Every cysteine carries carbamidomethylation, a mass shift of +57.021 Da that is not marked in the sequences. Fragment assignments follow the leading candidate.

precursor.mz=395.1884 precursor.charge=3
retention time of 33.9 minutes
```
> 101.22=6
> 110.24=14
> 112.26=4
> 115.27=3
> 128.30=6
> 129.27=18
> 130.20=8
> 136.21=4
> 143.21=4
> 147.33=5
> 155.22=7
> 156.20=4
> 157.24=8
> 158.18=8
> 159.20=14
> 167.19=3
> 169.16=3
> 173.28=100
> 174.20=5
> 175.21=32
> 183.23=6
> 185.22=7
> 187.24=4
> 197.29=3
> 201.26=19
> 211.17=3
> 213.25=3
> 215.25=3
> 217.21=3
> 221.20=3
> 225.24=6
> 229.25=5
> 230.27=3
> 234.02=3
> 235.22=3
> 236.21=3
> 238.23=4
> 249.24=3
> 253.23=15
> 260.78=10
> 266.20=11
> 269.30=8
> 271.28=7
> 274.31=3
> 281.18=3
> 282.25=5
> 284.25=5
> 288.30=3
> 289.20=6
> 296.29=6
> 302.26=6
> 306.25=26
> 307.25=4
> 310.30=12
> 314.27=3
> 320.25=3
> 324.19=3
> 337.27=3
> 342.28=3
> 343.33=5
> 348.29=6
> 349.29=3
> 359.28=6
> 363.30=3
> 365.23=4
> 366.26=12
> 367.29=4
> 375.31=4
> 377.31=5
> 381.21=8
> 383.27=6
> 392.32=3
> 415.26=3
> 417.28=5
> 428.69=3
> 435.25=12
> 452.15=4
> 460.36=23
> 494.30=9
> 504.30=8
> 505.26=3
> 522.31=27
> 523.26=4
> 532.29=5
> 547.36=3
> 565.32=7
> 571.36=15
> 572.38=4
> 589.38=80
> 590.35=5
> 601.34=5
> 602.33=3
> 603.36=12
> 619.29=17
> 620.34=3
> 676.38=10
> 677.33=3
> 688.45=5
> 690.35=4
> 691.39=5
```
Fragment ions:
175.21  y(1)+ +R
306.25  y(2)+ +M
435.25  y(3)+ +E
522.31  y(4)+ +S
619.29  y(5)+ +P
310.30  y(5)++
690.35  y(6)+ +A
229.25  b(2)+ +LD
366.26  b(3)+ +H
494.30  b(4)+ +Q
565.32  b(5)+ +A
158.18  y(1)-NH3+
201.26  a(2)+
110.24  immonium H
367.29  b(3)+ 13C
523.26  y(4)+ 13C
620.34  y(5)+ 13C
Ranked matches:
* LDHQAPSEMR - almost certain, 99%
PTMs: none
Formula: C48H78N16O17S
Error: -1.5 ppm
Measured neutral mass: 1182.543 Da
Residues whose order the peaks leave open: L1-D2

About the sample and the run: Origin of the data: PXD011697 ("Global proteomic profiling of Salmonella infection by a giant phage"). Sample conditions: organism: Salmonella enterica serovar Typhimurium; material: cells; medium: M9CA medium with glucose. enzyme=trypsin. The mass spectrometer used for acquisition was Orbitrap Fusion Lumos. The fragment scans are low resolution (about ±0.5 m/z).